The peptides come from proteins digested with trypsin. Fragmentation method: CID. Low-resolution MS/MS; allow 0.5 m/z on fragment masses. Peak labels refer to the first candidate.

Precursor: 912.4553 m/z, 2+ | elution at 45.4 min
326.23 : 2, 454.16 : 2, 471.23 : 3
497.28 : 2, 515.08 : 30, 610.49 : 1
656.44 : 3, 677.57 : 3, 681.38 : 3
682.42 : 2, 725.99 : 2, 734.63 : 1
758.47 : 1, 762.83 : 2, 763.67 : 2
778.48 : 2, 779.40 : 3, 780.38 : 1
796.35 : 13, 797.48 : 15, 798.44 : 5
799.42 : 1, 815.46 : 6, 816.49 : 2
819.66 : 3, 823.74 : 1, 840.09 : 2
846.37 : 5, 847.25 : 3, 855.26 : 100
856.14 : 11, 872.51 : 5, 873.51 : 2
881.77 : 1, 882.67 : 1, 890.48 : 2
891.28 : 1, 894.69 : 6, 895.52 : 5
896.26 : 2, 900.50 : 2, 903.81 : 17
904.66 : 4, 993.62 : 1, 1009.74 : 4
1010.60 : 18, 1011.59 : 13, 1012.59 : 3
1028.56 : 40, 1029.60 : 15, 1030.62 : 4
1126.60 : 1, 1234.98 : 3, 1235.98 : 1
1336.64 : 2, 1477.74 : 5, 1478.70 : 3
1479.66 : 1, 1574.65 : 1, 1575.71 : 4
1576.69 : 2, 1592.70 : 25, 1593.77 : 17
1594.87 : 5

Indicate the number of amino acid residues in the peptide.
Residues: 18.

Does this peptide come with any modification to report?
No reportable modification.

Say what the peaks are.
y8: 815.46
y10: 1028.56
y10++: 515.08
y13++: 677.57
y15++: 762.83
y16++: 819.66
y17++: 855.26
b5: 471.23
b7: 681.38
b8: 796.35
b15: 1477.74
b16: 1592.70
y10-H2O: 1010.60
b5-NH3: 454.16
b8-H2O: 778.48
b8-NH3: 779.40
b16-NH3: 1575.71
precursor-H2O++: 903.81
b8-NH3 isotope: 780.38
y8 isotope: 816.49
y10-H2O isotope: 1011.59
y10 isotope: 1029.60
b15 isotope: 1478.70
b16-NH3 isotope: 1576.69
b16 isotope: 1593.77

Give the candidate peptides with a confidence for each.
DALGNPIDGRGPVNTDGR (secure)

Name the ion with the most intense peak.
At m/z 855.26: y17++, corresponding to the last 17 residues (ALGNPIDGRGPVNTDGR), charge 2+.

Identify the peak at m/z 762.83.
The ion at m/z 762.83 is y15++, corresponding to the last 15 residues (GNPIDGRGPVNTDGR), charge 2+.

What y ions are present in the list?
y8, y10, y13, y15, y16 and y17.